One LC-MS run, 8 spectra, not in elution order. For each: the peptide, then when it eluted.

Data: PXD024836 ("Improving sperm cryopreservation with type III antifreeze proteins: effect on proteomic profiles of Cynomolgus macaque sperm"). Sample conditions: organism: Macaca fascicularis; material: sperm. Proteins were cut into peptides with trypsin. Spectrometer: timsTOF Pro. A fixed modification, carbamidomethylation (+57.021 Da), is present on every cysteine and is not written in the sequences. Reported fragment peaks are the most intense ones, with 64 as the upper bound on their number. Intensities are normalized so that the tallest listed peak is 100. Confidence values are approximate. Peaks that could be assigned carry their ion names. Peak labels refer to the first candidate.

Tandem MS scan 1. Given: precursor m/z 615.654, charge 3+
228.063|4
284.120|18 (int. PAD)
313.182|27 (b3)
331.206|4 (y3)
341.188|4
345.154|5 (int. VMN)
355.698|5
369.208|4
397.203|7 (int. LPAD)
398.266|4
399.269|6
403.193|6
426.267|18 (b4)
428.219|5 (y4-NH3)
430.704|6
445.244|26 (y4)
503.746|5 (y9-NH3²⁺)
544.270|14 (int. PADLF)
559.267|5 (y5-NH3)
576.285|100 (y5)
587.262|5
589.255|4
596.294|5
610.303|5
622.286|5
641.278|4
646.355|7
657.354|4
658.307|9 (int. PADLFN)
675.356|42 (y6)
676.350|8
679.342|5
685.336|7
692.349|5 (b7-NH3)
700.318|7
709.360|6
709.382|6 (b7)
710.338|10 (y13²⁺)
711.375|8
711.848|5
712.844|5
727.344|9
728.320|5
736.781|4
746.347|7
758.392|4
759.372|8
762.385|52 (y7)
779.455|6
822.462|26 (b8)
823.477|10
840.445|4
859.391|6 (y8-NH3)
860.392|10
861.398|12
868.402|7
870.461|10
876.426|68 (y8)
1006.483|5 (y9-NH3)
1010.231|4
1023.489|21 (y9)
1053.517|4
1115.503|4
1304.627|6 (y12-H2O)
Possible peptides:
#1 VVNLPADLFNSVMNVGR: secure, 99%
Elution time: 80.4 minutes

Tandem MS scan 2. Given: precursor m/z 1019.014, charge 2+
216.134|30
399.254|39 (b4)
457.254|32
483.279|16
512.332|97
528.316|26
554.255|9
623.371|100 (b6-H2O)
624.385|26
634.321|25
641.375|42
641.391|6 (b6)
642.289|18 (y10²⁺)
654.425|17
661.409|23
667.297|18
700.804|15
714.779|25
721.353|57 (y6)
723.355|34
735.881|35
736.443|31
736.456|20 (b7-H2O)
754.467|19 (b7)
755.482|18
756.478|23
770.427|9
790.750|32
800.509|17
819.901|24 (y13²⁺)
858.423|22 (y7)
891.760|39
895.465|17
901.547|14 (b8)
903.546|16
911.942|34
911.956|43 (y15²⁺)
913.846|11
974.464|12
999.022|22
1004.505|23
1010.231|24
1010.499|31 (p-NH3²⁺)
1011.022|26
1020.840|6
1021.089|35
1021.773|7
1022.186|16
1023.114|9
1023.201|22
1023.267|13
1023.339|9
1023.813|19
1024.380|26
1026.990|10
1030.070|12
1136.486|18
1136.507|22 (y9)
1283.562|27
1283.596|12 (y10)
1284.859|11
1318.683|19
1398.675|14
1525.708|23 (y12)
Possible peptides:
#1 TLALLELFYDHSSQMLR: secure, 99%
Elution time: 80.1 minutes

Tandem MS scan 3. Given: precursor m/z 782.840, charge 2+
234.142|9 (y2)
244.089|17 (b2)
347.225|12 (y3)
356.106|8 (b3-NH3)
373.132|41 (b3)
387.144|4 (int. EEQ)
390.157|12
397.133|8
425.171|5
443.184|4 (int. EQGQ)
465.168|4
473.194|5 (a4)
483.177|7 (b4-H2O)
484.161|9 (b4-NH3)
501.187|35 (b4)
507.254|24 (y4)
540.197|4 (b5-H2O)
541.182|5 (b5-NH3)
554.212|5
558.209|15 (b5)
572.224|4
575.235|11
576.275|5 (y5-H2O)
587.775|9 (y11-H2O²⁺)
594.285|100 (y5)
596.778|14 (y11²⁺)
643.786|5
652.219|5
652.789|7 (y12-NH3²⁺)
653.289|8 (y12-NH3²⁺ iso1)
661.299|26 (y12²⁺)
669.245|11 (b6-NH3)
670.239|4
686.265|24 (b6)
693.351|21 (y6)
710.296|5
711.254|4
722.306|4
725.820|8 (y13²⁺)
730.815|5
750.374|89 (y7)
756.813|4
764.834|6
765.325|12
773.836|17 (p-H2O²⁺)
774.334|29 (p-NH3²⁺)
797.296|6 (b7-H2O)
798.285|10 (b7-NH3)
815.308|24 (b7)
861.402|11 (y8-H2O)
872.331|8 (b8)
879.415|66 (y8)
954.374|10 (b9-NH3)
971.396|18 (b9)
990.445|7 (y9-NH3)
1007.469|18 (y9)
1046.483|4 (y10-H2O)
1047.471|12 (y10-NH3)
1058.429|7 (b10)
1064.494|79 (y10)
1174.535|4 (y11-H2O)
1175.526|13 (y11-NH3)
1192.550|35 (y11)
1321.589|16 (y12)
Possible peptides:
#1 NEEQGQEGVSCLSK: secure, 99%
Elution time: 8.9 minutes

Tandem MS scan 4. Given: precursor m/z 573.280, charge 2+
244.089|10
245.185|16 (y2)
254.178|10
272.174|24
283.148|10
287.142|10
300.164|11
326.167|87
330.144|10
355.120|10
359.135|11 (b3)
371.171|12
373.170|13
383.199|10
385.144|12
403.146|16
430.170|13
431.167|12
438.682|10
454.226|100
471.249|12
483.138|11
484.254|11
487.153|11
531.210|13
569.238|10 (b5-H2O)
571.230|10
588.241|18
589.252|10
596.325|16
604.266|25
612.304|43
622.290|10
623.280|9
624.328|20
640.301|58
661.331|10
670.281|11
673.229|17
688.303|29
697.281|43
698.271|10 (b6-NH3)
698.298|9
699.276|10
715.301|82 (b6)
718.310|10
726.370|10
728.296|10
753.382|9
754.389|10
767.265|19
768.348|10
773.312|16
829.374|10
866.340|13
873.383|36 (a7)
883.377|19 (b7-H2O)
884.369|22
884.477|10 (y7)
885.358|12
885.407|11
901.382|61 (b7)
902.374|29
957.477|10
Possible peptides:
#1 TCPIDQWIL: probable, 95%
Elution time: 72.9 minutes

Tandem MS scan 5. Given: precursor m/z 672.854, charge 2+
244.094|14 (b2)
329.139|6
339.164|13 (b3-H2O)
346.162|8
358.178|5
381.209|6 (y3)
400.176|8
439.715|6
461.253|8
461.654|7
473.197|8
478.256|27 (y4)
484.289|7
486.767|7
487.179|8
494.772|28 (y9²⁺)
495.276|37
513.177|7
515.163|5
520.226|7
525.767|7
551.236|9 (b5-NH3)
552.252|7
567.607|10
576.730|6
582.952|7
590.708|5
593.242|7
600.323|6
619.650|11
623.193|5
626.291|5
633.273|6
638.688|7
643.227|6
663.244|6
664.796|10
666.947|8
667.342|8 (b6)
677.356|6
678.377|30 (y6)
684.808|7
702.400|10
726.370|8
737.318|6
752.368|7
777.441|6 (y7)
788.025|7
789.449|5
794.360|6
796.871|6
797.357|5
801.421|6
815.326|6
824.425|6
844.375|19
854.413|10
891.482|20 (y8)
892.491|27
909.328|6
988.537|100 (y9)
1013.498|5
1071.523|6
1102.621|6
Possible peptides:
#1 ENLPNVSLPSFK: secure, 99%
Elution time: 51.4 minutes

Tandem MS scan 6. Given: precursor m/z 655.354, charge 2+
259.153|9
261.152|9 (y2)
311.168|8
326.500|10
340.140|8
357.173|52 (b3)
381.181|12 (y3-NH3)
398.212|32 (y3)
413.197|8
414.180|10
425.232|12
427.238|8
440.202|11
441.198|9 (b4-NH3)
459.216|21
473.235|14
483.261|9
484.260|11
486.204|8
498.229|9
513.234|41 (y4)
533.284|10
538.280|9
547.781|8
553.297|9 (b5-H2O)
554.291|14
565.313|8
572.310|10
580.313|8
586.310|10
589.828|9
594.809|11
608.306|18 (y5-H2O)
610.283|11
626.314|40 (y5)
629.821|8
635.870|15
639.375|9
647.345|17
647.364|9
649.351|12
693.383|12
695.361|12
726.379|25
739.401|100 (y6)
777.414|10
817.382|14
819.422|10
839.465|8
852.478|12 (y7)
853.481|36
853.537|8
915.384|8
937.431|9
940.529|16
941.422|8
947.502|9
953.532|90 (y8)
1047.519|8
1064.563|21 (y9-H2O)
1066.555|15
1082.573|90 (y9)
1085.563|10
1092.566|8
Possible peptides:
#1 NLETLLLDHNK: secure, 99%
Elution time: 37.2 minutes

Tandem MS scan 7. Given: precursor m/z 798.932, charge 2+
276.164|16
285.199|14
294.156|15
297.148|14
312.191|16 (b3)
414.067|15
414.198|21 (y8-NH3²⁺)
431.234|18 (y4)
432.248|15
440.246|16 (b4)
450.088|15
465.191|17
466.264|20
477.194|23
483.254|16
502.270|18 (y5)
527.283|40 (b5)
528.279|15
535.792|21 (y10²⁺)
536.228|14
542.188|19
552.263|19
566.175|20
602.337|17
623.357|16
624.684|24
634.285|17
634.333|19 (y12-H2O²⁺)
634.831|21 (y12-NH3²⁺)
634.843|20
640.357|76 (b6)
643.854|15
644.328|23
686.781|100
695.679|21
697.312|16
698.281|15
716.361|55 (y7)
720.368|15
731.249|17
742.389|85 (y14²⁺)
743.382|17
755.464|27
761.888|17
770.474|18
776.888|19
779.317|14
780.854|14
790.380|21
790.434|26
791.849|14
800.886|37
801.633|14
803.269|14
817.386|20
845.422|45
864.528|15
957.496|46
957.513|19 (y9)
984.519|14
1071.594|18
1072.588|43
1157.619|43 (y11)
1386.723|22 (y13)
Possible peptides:
#1 IPTQSLLQDVAGQAR: secure, 99%
Elution time: 47.3 minutes

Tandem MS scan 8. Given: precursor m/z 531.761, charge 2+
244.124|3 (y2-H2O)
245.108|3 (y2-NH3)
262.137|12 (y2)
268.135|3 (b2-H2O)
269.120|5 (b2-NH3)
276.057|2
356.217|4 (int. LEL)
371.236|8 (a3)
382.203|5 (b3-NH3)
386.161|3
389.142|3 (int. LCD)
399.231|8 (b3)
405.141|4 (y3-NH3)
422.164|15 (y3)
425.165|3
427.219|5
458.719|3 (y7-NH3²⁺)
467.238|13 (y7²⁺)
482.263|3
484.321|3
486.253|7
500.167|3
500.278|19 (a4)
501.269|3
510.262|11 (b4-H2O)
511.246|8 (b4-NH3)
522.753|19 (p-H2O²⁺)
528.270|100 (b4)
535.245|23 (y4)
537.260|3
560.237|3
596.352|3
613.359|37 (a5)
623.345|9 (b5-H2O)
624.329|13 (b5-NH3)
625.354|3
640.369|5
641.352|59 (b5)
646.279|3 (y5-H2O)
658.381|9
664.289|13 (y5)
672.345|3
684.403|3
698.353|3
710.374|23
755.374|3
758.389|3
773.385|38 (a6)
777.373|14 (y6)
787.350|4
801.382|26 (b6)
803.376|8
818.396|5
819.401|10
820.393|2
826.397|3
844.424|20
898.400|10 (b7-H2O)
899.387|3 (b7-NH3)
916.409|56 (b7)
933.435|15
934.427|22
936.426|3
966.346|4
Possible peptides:
#1 ERLELCDK: secure, 99%
Elution time: 7.4 minutes